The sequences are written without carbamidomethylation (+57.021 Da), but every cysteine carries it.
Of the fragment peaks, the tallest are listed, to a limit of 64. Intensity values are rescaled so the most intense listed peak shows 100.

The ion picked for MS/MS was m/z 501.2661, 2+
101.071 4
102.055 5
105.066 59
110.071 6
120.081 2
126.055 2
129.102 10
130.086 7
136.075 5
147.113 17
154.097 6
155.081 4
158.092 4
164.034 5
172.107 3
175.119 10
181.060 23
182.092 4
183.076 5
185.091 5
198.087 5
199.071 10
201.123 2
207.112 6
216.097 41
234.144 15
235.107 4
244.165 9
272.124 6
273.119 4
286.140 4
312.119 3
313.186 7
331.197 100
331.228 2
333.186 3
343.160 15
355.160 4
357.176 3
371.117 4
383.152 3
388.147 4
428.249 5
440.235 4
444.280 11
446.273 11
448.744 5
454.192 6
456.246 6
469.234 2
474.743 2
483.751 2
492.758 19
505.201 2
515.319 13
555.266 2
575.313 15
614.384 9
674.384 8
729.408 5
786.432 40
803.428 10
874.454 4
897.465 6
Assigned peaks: y3 at 331.197 | b2 at 216.097 | y8 at 786.432 | precursor-NH3(2+) at 492.758 | y1 at 147.113 | y2 at 234.144 | internal-GDVA at 343.160 | y5 at 515.319 | y4 at 444.280 | y1-H2O at 129.102 | b2-NH3 at 199.071 | y6 at 614.384 | y3-H2O at 313.186 | y1-NH3 at 130.086 | y9-NH3 at 897.465 | internal-GDV at 272.124 | y9-H2O(2+) at 448.744 | b2-H2O at 198.087 | internal-PS at 185.091 | y7 at 729.408 | b3 at 273.119 | imm Q at 101.071 | internal-DVA at 286.140 | b4 at 388.147 | b4-NH3 at 371.117
Peptide candidates:
1. SQGDVALPSK | 99%
PTMs: none
Formula: C42H72N12O16
Precursor mass error: -1.3 ppm
Backbone bonds with an ion: 8 of 9
Protein's organism: Homo sapiens
Observed mass: 1000.518 Da
Apparently also in the isolation window: QAEVELASR/2 at m/z 501.76, with y1 at 175.119 | y3 at 333.186 | y4 at 446.273 | y5 at 575.313 | y6 at 674.384 | y7 at 803.428

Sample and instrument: Derived from Homo sapiens. Proteolytic enzyme: trypsin. Instrument = Q Exactive Plus; fragmentation = HCD.